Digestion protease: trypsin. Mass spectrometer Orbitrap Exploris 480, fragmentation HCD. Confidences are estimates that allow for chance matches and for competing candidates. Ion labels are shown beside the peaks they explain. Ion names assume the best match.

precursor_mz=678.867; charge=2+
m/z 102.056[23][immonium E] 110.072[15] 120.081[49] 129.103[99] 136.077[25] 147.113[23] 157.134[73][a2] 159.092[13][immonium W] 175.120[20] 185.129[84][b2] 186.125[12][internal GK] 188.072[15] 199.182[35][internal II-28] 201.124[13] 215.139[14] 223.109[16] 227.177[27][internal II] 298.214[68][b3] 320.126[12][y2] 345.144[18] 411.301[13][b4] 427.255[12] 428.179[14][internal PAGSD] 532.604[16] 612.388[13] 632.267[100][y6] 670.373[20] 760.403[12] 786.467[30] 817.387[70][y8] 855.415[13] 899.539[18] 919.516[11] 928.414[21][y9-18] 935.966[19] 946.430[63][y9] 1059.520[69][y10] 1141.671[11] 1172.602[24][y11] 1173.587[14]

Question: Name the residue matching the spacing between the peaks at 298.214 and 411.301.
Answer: A residue mass of 113.084, that of leucine or isoleucine (L/I), matches the observed gap of 113.087.

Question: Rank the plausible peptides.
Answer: {"AIILEGKPAGSDW": 0.99}

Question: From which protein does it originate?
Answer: Aldehyde:ferredoxin oxidoreductase (SAMN02745219_01163, A0A1M6EA57, Desulfofundulus thermosubterraneus), residues 104 to 116.

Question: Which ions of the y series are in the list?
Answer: y2, y6, y8, y9, y10 and y11.

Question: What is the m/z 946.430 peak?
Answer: mz=946.430; ion=y9; description=the last 9 residues (EGKPAGSDW), charge 1+

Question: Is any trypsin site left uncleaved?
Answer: No missed sites.